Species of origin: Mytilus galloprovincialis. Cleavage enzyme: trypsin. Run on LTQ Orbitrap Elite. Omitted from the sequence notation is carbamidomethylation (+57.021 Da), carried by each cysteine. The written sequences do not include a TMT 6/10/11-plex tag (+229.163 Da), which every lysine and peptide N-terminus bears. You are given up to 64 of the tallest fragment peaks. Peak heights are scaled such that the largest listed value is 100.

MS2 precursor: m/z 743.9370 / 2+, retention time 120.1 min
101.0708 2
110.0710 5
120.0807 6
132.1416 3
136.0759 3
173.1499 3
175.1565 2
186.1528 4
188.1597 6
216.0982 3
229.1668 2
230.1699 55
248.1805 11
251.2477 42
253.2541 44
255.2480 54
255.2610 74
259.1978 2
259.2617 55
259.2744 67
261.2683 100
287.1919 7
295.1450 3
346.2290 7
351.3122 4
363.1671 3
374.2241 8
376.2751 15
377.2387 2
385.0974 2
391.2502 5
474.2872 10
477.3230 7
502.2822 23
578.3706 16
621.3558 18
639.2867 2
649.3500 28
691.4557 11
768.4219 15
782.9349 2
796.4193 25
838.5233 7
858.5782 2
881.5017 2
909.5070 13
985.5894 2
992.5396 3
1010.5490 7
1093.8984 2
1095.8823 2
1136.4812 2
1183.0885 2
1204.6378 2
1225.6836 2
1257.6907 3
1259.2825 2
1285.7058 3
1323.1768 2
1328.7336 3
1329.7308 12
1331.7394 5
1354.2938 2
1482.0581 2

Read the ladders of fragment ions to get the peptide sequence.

Taking the precursor at m/z 743.9370 with its charge of 2+, we get a neutral mass of 1485.859 Da.

Start at 19.018 (water plus a proton) and follow the y series from the C-terminus:
y1 376.2751: +357.2573 = K(+229.16)
y2 477.3230: +101.0479 = T
y3 578.3706: +101.0476 = T
y4 691.4557: +113.0851 = L/I
y5 838.5233: +147.0676 = F
y6 985.5894: +147.0661 = F
Mass difference, last y ion to MH+: 501.28 = an unassigned stretch

The b series goes from the N-terminus, and its starting value is a proton (1.007):
b1 287.1919: +286.1846 = G with the terminal +229.16
b2 374.2241: +87.0322 = S
b3 502.2822: +128.0581 = Q
b4 649.3500: +147.0678 = F
b5 796.4193: +147.0693 = F
b6 909.5070: +113.0877 = L/I
b7 1010.5490: +101.0420 = T
The gap from the last b ion to the whole peptide (MH+, less water) is 458.31, which corresponds to tentatively K(+229.16) + T, order unknown

Peptide match GSQFFLTTK; calc. mass 1485.860 Da. The ladders do not distinguish L from I.

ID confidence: 98%
Fragment ions:
y1 376.2751
y2 477.3230
y3 578.3706
y4 691.4557
y4++ 346.2290
y5 838.5233
y6 985.5894
b1 287.1919
b2 374.2241
b3 502.2822
b4 649.3500
b5 796.4193
b6 909.5070
b7 1010.5490
b7-H2O 992.5396
a1 259.1978
a3 474.2872
a4 621.3558
a5 768.4219
a6 881.5017
int(SQF) 363.1671
imm. Q 101.0708
imm. F 120.0807
tag ion 230.1699